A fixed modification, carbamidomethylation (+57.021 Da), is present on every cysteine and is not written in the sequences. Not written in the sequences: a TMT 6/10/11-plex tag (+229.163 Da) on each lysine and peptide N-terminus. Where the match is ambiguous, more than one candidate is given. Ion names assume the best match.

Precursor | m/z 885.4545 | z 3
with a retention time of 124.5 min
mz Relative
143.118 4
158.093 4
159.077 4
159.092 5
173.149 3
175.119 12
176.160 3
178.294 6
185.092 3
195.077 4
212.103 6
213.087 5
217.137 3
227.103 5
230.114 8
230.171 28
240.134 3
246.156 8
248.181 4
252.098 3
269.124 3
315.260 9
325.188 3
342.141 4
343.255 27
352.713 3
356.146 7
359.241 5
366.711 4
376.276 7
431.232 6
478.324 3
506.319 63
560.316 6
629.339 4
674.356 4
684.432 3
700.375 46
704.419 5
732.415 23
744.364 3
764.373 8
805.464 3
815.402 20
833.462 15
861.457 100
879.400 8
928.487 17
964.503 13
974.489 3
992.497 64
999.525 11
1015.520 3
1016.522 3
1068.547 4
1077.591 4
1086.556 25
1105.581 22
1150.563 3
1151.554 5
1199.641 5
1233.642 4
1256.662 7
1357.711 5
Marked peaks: y1 175.119 | y2 246.156 | y3 359.241 | y5 560.316 | y7 764.373 | y8 879.400 | y11 1150.563 | b1 343.255 | b2 506.319 | b4 732.415 | b5 861.457 | b6 992.497 | b7 1105.581 | b8 1233.642 | y1-17 158.093 | y7-64 700.375 | y8-64 815.402 | y9-64 928.487 | y10-64 999.525 | y11-64 1086.556 | y12-64 1199.641 | y13-64 1256.662 | y14-64 1357.711 | b6-18 974.489 | a1 315.260 | a2 478.324 | a4 704.419 | a5 833.462 | a6 964.503 | a7 1077.591 | internal-TG 159.077 | internal-QT-18 212.103 | internal-PE 227.103 | internal-QT 230.114 | internal-PEE 356.146 | intact tag 230.171
Suggested sequence: IYPEEMIQTGISAIDGM[+15.9949]NSIAR
Confidence: confident, 98%
Theoretical neutral mass: 2653.3294 Da
Intensity explained: 85%
Species: Mus musculus
Measured neutral mass: 2653.342 Da
Order not fixed by the main ion series: P3-E4, T9-I11, S12-I14, G16-M17, N18-S19

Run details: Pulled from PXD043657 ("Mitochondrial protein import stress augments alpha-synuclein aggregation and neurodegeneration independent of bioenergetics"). The material is from Mus musculus. Sample conditions: material: spinal cord, Triton X-100 insoluble fraction; extract: 0.5% Triton X-100 insoluble fraction. The proteins were cleaved with trypsin. The mass spectrometer used for acquisition was Orbitrap Fusion Lumos.